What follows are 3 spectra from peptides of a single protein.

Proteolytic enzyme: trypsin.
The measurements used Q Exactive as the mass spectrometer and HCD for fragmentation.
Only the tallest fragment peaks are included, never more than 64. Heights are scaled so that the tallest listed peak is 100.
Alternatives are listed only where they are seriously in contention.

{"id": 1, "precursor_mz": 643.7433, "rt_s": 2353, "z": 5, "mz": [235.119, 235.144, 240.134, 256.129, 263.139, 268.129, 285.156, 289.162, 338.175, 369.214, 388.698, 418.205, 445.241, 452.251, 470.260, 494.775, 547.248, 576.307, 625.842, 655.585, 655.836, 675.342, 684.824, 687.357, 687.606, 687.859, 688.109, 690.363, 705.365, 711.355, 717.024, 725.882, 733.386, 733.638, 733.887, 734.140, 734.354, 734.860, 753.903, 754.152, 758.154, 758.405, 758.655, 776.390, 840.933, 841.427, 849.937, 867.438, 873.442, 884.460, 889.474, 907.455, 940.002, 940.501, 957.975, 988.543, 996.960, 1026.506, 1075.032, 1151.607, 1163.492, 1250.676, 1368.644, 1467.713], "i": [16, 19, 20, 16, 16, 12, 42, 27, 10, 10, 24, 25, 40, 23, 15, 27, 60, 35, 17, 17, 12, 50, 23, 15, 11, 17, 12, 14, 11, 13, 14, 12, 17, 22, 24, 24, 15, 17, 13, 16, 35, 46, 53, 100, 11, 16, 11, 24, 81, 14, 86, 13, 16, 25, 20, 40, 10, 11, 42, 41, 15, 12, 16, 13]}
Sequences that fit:
  GQVLAKPGTITPHTN(deam)FTAEVYVLTKEEGGR [95%]
Interpreted peaks:
235.119  int(PH)
235.144  int(VY-CO)
256.129  int(PGT)
263.139  int(VY)
268.129  b3-NH3
285.156  b3
289.162  y3
338.175  y6^2
369.214  int(PGTI)
388.698  y7^2
418.205  y4
445.241  y8^2
452.251  b5-NH3
470.260  int(PGTIT)
494.775  y9^2
547.248  y5
576.307  y10^2
625.842  y11^2
675.342  y6
690.363  y12^2
717.024  y19^3
725.882  y13^2
776.390  y7
840.933  y15-H2O^2
841.427  y15-NH3^2
849.937  y15^2
873.442  y24^3
889.474  y8
907.455  y16^2
957.975  y17^2
988.543  y9
1026.506  y18^2
1075.032  y19^2
1151.607  y10
1250.676  y11

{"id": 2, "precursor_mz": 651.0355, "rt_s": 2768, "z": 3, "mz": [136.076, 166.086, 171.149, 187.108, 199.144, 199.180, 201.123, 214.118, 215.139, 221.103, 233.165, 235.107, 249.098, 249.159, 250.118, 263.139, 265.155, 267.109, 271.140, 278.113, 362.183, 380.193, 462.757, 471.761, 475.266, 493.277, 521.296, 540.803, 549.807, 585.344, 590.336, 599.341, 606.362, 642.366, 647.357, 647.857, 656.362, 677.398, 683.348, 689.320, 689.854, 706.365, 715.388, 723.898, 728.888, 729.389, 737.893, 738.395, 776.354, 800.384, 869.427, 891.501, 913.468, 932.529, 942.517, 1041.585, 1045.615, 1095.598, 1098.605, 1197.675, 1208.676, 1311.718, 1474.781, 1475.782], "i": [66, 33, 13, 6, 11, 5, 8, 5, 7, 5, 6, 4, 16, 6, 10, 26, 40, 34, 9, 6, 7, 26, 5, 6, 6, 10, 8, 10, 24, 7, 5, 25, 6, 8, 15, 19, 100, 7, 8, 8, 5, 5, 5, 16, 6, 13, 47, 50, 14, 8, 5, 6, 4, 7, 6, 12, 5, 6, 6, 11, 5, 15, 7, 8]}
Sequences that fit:
  EHILLAHQVGVNYIVVF [99%]
Interpreted peaks:
136.076  imm. Y
166.086  y1
171.149  int(VV-CO)
199.144  int(VV)
214.118  int(VN)
249.098  b2-H2O
250.118  int(NY-CO)
265.155  y2
267.109  b2
271.140  int(GVN)
278.113  int(NY)
362.183  b3-H2O
380.193  b3
462.757  b8-H2O^2
471.761  b8^2
475.266  b4-H2O
493.277  b4
521.296  b9^2
540.803  b10-H2O^2
549.807  b10^2
590.336  b11-H2O^2
599.341  b11^2
606.362  b5
647.357  b12-H2O^2
647.857  b12-H2O^2 iso1
656.362  b12^2
677.398  b6
728.888  b13-H2O^2
737.893  b13^2
738.395  b13^2 iso1
942.517  b8
1041.585  b9
1098.605  b10
1197.675  b11
1311.718  b12
1474.781  b13
1475.782  b13 iso1

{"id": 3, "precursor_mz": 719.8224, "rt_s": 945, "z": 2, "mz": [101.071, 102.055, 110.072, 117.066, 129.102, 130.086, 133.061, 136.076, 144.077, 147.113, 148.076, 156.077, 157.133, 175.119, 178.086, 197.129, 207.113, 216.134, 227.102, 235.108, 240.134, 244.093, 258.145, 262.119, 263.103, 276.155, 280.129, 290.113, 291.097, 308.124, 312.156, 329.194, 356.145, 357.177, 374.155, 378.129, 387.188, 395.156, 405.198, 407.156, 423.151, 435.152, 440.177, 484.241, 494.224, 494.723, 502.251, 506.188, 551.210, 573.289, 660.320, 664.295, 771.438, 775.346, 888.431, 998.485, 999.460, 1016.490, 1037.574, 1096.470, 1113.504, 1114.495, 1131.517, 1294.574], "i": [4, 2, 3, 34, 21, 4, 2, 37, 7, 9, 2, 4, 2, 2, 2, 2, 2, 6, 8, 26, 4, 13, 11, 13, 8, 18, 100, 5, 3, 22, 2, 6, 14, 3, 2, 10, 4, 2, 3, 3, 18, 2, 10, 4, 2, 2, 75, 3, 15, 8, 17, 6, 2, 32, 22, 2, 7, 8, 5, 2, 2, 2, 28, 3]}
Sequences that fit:
  (cam)-SYDQIDSAPEEK [85%]
Interpreted peaks:
101.071  imm. Q
102.055  imm. E
117.066  a1
129.102  y1-H2O
130.086  y1-NH3
136.076  imm. Y
147.113  y1
227.102  int(PE)
244.093  int(DQ)
258.145  y2-H2O
276.155  y2
280.129  a2
290.113  b2-H2O
308.124  b2
356.145  int(PEE)
357.177  int(DQI)
387.188  y3-H2O
395.156  a3
405.198  y3
407.156  int(YDQ)
423.151  b3
484.241  y4-H2O
502.251  y4
551.210  b4
573.289  y5
660.320  y6
664.295  b5
775.346  y7
888.431  y8
998.485  y9-H2O
999.460  y9-NH3
1016.490  y9
1113.504  y10-H2O
1114.495  y10-NH3
1131.517  y10
1294.574  y11

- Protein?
  Elongation factor Tu (tuf, L7VVM9, Thermoclostridium stercorarium).

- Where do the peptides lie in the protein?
  SYDQIDSAPEEK (48-59), EHILLAHQVGVNYIVVF (120-136), GQVLAKPGTITPHTNFTAEVYVLTKEEGGR (298-327).

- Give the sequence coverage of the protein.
  Residue count: 59 covered of 402 total (15%).